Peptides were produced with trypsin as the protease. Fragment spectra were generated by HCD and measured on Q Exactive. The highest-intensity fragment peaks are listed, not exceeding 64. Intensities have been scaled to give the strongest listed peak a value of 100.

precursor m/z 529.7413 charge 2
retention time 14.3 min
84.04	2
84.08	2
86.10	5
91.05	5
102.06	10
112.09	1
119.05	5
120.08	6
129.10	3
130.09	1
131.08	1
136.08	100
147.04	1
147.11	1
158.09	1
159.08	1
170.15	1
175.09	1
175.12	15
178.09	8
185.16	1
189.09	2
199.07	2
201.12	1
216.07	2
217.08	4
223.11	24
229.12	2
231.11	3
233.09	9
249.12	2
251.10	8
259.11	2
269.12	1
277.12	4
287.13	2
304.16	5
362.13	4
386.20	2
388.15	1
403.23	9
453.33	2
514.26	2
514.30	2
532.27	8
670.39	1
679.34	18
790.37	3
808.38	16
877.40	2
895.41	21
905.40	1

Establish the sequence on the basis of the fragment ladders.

Taking the precursor at m/z 529.7413 with its charge of 2+, we get a neutral mass of 1057.468 Da.

Stepping through the y ions from the C-terminus, beginning from water plus a proton (19.018):
y1 175.12: +156.10 = R
y2 304.16: +129.04 = E
y3 403.23: +99.07 = V
y4 532.27: +129.04 = E
y5 679.34: +147.07 = F
y6 808.38: +129.04 = E
y7 895.41: +87.03 = S
Intact peptide (MH+) less the final y ion: 163.07 = Y

YSEFEVER matches; calculated mass 1057.472 Da.

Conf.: high
Fragment annotation:
- 175.12: y1
- 304.16: y2
- 403.23: y3
- 532.27: y4
- 679.34: y5
- 808.38: y6
- 895.41: y7
- 251.10: b2
- 158.09: y1-17
- 287.13: y2-17
- 386.20: y3-17
- 514.26: y4-18
- 790.37: y6-18
- 877.40: y7-18
- 233.09: b2-18
- 362.13: b3-18
- 223.11: a2
- 189.09: internal SE-28
- 199.07: internal SE-18
- 201.12: internal EV-28
- 217.08: internal SE
- 229.12: internal EV
- 249.12: internal EF-28
- 259.11: internal EF-18
- 277.12: internal EF
- 84.04: immonium E-18
- 102.06: immonium E
- 112.09: immonium R-17
- 120.08: immonium F
- 136.08: immonium Y